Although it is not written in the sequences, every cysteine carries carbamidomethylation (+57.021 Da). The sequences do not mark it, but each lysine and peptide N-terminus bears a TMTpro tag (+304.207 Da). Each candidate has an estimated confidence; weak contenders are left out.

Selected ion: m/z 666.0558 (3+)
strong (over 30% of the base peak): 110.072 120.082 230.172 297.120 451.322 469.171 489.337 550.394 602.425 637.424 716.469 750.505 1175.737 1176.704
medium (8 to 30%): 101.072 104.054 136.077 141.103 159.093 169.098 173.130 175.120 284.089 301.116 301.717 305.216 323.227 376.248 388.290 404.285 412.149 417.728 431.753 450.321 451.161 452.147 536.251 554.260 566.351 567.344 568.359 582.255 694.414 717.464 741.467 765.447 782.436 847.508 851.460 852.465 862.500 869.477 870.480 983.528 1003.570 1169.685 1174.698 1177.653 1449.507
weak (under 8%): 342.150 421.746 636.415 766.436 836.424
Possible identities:
#1 ALINMSSLPAQDK - 0.99
Molecular formula: C75[13C]14H152N18[15N]4O26S; Precursor mass error: +6.8 ppm; Bond coverage: 10 of 12; Source protein: Nuclear cap-binding protein subunit 3 (Ncbp3, Q8BZR9); Protein positions: 174-186; Organism: Mus musculus; Precursor neutral mass: 1995.146 Da; Order not shown by the fragments: S6-L8
Explained peaks: y1 451.322 | y2 566.351 | y3 694.414 | y4 765.447 | y5 862.500 | y5(2+) 431.753 | b1 376.248 | b2 489.337 | b3 602.425 | b4 716.469 | b5 847.508 | b7-H2O 1003.570 | imm Q 101.072 | imm M 104.054 | cleaved tag 305.216

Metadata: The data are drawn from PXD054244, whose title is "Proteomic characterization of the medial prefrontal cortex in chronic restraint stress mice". Origin (species): Mus musculus. Sample conditions: material: medial prefrontal cortex. Digested with trypsin. The instrument in this experiment was Orbitrap Fusion Lumos.